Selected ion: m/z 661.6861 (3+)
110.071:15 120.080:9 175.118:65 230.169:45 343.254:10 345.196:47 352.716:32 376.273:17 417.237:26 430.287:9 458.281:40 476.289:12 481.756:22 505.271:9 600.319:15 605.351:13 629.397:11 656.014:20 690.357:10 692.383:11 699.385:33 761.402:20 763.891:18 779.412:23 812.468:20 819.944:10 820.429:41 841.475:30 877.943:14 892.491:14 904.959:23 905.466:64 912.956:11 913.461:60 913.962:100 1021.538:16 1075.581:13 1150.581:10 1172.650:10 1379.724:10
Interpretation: (+229.16)-DIFSSLEEEGK(+229.16)DR
Confidence: 99%
Formula: C80[13C]8H141N19[15N]2O30; Theoretical neutral mass: 1982.0362 Da; Cleavages seen: 10 of 12; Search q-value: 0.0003; Protein: Emerin (Emd, O08579); Position in protein: 138-150; Precursor neutral mass: 1982.036 Da; Residues the ladder does not order: G10-D12
Annotation: 175.118: y1 | 345.196: b1 | 230.169: whole tag | 458.281: b2 | 352.716: y4^2+ | 417.237: y5^2+ | 779.412: b5 | 904.959: b12^2+ | 481.756: y6^2+ | 656.014: precursor-NH3^3+ | 761.402: b5-H2O | 1021.538: b7 | 892.491: b6 | 605.351: b3 | 692.383: b4 | 629.397: y3-H2O | 1150.581: b8 | 120.080: F immonium | 430.287: a2

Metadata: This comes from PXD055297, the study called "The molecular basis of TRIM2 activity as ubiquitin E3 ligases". Organisms in this study: Homo sapiens and Mus musculus. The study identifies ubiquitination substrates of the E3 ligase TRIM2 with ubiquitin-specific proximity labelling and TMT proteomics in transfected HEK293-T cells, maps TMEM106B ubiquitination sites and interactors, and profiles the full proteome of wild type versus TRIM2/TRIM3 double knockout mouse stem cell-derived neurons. Conditions of this sample: method: TMT isobaric labelling, high pH reversed-phase fractionation, nanoLC-MS/MS DDA; fraction: fraction 10. Digestion was done with trypsin. The fragmentation method was HCD.